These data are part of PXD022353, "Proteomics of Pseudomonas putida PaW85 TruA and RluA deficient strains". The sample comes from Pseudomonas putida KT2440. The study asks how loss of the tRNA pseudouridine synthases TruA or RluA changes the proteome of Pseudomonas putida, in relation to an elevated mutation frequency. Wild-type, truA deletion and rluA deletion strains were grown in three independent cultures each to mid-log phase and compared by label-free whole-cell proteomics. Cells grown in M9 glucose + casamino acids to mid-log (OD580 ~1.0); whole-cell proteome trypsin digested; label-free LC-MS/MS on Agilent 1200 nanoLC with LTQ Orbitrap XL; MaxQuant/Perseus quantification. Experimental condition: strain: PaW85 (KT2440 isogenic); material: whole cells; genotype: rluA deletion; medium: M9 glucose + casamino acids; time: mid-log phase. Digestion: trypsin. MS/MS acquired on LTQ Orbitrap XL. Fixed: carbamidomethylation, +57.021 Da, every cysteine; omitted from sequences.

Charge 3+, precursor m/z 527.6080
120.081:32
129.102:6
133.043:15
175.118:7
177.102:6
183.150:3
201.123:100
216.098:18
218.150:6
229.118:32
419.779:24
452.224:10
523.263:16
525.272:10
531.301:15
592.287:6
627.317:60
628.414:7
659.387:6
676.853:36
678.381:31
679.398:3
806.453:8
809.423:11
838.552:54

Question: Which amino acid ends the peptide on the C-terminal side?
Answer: Arginine (R).

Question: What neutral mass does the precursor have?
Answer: That works out to 1579.802 Da: (m/z − 1.00728) × 3.

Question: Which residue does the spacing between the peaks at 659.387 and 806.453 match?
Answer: With a residue mass of 147.068, phenylalanine (F) matches the gap of 147.066.

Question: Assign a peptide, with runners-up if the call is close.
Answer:
1. DLVGFDQFKEVQR (99%)

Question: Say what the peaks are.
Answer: 120.081: Imm-F; 175.118: y1; 201.123: a2; 229.118: b2; 525.272: y8^2; 627.317: y10^2; 659.387: y5; 676.853: y11^2; 806.453: y6
Likely interfering peptide: SHAGVASCMFEALAK/3 at m/z 526.92, with 218.150: y2; 452.224: b5; 523.263: b6; 678.381: y6; 809.423: y7